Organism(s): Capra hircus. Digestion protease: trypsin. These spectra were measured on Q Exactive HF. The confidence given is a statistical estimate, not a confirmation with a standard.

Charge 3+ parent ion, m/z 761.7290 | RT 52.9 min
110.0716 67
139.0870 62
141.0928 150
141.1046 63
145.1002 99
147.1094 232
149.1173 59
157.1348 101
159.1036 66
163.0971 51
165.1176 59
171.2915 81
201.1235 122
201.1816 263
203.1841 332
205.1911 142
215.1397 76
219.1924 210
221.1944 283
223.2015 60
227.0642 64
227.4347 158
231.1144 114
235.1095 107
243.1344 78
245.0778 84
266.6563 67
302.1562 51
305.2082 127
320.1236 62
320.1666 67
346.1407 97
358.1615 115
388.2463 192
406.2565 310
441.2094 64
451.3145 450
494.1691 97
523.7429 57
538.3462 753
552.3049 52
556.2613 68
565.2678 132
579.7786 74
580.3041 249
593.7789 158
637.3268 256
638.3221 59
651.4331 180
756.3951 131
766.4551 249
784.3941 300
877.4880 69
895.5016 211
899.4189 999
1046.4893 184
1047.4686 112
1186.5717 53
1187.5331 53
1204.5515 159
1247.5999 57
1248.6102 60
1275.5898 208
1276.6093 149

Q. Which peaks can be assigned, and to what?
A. 201.1235 -> int IS; 215.1397 -> int IE-CO; 227.0642 -> int ED-H2O; 243.1344 -> int IE; 245.0778 -> int ED; 320.1236 -> int GFD; 358.1615 -> int IED; 406.2565 -> b1; 451.3145 -> y1; 494.1691 -> int C[Propionamide]GFD; 538.3462 -> y2; 552.3049 -> a2; 580.3041 -> b2; 637.3268 -> b3; 651.4331 -> y3; 756.3951 -> a4; 766.4551 -> y4; 784.3941 -> b4; 877.4880 -> y5-H2O; 895.5016 -> y5; 899.4189 -> b5; 1046.4893 -> b6; 1204.5515 -> b8; 1247.5999 -> a9; 1248.6102 -> a9 iso1; 1275.5898 -> b9

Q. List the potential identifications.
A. [iTRAQ8plex]-TC[Propionamide]GFDFTGAIEDISK[iTRAQ8plex], 90%

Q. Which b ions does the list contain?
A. b1, b2, b3, b4, b5, b6, b8 and b9.